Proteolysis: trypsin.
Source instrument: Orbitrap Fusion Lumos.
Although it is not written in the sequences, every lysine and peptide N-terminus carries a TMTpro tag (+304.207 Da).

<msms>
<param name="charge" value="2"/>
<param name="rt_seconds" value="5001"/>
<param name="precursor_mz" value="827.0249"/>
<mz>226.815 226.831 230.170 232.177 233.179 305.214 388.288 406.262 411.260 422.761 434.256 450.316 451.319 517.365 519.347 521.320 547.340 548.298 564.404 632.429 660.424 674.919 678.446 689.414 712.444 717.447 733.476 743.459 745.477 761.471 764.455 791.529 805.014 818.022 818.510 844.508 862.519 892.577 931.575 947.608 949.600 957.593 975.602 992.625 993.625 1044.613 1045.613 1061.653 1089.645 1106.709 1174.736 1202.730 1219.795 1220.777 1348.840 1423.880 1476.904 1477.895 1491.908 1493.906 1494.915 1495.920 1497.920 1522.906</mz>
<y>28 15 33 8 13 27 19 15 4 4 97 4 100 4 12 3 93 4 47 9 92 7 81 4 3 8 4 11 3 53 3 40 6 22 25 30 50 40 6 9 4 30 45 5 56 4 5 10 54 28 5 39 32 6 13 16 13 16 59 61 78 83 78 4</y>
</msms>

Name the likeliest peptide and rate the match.
ELLTTLNLK
Certainty: confident, 99%

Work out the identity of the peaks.
305.214 = intact tag, 406.262 = a1, 434.256 = b1, 451.319 = y1, 519.347 = a2, 547.340 = b2, 564.404 = y2, 632.429 = a3, 660.424 = b3, 678.446 = y3, 733.476 = a4, 743.459 = b4-H2O, 761.471 = b4, 791.529 = y4, 818.022 = p-H2O++, 818.510 = p-NH3++, 844.508 = b5-H2O, 862.519 = b5, 892.577 = y5, 947.608 = a6, 957.593 = b6-H2O, 975.602 = b6, 993.625 = y6, 1061.653 = a7, 1089.645 = b7, 1106.709 = y7, 1174.736 = a8, 1202.730 = b8, 1219.795 = y8

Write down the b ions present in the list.
b1, b2, b3, b4, b5, b6, b7 and b8.

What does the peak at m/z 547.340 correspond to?
The signal at m/z 547.340 corresponds to b2, namely the first 2 residues (EL), charge 1+.